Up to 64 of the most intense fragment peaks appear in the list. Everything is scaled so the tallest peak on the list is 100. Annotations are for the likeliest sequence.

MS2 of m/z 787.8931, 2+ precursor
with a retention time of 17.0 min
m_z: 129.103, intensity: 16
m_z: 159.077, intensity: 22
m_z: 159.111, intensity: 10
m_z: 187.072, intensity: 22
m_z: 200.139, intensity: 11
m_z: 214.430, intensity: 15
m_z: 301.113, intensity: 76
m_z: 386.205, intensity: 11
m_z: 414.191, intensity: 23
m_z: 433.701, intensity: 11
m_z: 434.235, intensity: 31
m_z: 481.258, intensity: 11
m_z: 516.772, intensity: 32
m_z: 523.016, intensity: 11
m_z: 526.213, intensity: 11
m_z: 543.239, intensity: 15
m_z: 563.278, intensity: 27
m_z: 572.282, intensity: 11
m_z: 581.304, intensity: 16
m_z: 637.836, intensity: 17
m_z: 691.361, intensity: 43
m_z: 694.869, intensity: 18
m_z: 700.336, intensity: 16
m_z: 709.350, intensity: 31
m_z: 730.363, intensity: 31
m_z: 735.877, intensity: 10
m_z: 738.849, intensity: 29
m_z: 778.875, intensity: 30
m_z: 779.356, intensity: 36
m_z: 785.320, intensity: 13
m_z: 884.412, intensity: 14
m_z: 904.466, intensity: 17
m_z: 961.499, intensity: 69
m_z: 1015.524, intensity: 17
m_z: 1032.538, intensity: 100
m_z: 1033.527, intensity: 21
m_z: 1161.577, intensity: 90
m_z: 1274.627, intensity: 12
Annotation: a2 at 159.077, b2 at 187.072, b3 at 301.113, a4 at 386.205, b4 at 414.191, y4 at 434.235, y9^2 at 481.258, y10^2 at 516.772, b5-17 at 526.213, b5 at 543.239, y5 at 563.278, y11-18^2 at 572.282, y11^2 at 581.304, y12^2 at 637.836, y6 at 691.361, y13^2 at 694.869, y14^2 at 730.363, precursor-18^2 at 778.875, precursor-17^2 at 779.356, b8 at 785.320, b9 at 884.412, y8 at 904.466, y9 at 961.499, y10-17 at 1015.524, y10 at 1032.538, y10+i at 1033.527, y11 at 1161.577, y12 at 1274.627
Best match: DANLEAGNVKETRAS [0.99]
Mods: none | Monoisotopic mass: 1573.7696 Da | Share of listed intensity explained: 84% | Bond coverage: 11 of 14 | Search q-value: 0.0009 | Order taken from the database: T12-S15

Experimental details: Sample origin: Homo sapiens. Sample details: material: blood serum; clinical group: healthy; extract: endogenous peptides (below 10 kDa ultrafiltrate, C18 desalted). The experiment did not involve protease digestion of the sample. Acquisition was done on Q Exactive HF.